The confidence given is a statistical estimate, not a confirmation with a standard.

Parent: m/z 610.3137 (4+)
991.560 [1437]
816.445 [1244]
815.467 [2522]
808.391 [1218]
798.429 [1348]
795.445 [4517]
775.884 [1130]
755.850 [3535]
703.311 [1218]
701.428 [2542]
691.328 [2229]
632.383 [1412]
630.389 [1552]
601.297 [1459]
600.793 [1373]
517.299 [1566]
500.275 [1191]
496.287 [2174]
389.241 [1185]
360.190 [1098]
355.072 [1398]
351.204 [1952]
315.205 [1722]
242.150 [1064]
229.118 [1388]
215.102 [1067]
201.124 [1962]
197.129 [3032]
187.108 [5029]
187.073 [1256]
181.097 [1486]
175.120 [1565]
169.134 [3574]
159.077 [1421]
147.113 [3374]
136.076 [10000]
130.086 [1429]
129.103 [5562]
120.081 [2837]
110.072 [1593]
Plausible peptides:
1. KAEQDM(ox)RELTYELNALQLEK	0.90
Elemental formula: C104H172N28O37S
Precursor mass error: +4.0 ppm
Bond coverage: 8 of 19
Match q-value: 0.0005
Protein: Isoform 3 of Dystonin (DST, Q03001-3)
Position in protein: 1377-1396
Protein's organism: Homo sapiens
Observed mass: 2437.226 Da
Marked peaks:
ion	m/z
Imm-Y	136.076
y(1)-H2O	129.103
b(12) 2+	755.850
y(1)	147.113
y(6)	701.428
y(7)	815.467
b(11) 2+	691.328
y(4)	517.299
y(5)	630.389
b(10)-H2O 2+ isotope	601.297
y(1)-NH3	130.086
b(10)-H2O 2+	600.793
y(4)-NH3	500.275
y(3)	389.241

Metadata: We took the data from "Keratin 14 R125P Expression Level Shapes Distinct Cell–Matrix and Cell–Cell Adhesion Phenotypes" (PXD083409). Biological source: Homo sapiens. Sample details: material: integrin adhesion complexes from keratinocytes; time: 72 h culture; extract: DTBP-crosslinked integrin adhesion complex isolation, in-gel trypsin digestion. Proteolysis: trypsin. Instrument of acquisition: Q Exactive HF.